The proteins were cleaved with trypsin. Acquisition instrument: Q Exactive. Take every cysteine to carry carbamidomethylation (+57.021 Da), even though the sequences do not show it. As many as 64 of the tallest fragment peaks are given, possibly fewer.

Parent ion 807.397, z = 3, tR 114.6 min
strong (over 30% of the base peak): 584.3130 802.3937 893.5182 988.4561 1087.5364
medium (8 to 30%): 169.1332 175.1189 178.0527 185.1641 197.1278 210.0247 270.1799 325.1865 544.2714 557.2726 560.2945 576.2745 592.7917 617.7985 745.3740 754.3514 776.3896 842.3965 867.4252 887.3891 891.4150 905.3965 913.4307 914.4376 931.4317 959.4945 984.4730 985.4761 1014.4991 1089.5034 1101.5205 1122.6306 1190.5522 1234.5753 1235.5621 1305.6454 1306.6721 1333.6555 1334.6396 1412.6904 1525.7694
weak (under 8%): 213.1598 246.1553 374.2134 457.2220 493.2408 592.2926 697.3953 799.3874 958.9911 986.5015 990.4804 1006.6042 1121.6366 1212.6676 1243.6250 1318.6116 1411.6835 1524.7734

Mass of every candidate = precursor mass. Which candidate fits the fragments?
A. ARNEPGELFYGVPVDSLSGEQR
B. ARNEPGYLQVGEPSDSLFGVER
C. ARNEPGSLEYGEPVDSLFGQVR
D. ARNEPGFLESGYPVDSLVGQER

Answer: A
The b and y ion matches total 14 for A, 2 for B, 1 for C and 3 for D.

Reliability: 99%
What each peak is:
1087.5364 y10
1234.5753 b11
1333.6555 b12
544.2714 y10^2+
891.4150 y8
1014.4991 b9
776.3896 y7
175.1189 y1
1412.6904 b13-H2O
867.4252 b8
576.2745 y5
914.4376 b17-NH3^2+
754.3514 b7
617.7985 b11^2+
990.4804 y9
986.5015 a9
1243.6250 y12
Another precursor seems to contribute: VLGMGCWTPVQTTGEGGQWQAR [z=3] - b2 213.1598, y2 246.1553, b3 270.1799, y3 374.2134, y4 560.2945, y6 745.3740, y7 802.3937, b8 905.3965, y8 931.4317, y9 988.4561, y10 1089.5034, b10 1101.5205, y11 1190.5522, y12 1318.6116